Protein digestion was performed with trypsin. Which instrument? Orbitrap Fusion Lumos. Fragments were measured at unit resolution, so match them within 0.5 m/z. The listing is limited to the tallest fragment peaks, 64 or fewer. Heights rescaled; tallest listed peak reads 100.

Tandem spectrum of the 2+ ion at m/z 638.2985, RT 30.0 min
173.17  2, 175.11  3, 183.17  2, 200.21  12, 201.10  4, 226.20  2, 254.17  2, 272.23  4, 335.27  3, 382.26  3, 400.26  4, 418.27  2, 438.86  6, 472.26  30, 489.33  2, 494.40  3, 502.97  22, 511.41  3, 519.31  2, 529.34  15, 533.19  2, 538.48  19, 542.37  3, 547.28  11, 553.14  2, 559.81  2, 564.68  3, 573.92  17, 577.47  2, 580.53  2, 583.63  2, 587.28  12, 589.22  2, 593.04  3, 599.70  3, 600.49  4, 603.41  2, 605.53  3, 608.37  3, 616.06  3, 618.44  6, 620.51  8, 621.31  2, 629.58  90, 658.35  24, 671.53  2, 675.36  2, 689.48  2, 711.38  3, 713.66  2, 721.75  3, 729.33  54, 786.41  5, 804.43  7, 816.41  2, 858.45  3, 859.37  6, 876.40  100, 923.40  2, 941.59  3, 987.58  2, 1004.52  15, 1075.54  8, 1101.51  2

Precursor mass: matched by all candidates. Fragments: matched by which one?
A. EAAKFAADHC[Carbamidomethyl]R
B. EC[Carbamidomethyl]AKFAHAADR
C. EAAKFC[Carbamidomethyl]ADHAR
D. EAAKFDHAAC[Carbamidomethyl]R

A, peptide EAAKFAADHC[Carbamidomethyl]R.

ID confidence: 99%
Peak labels: 876.40 = y7+, 629.58 = precursor-H2O++, 729.33 = y6+, 472.26 = y3+, 658.35 = y5+, 502.97 = y8++, 538.48 = y9++, 573.92 = y10++, 1004.52 = y8+, 529.34 = b5-H2O+, 587.28 = y4+, 547.28 = b5+, 1075.54 = y9+, 804.43 = b8+, 618.44 = b6+, 859.37 = y7-NH3+, 438.86 = y7++, 786.41 = b8-H2O+, 201.10 = b2+, 400.26 = b4+, 272.23 = b3+, 600.49 = b6-H2O+, 382.26 = b4-H2O+, 335.27 = y2+, 711.38 = y6-H2O+, 175.11 = y1+, 858.45 = y7-H2O+, 941.59 = b9+, 1101.51 = b10+, 689.48 = b7+, 923.40 = b9-H2O+, 254.17 = b3-H2O+, 173.17 = a2+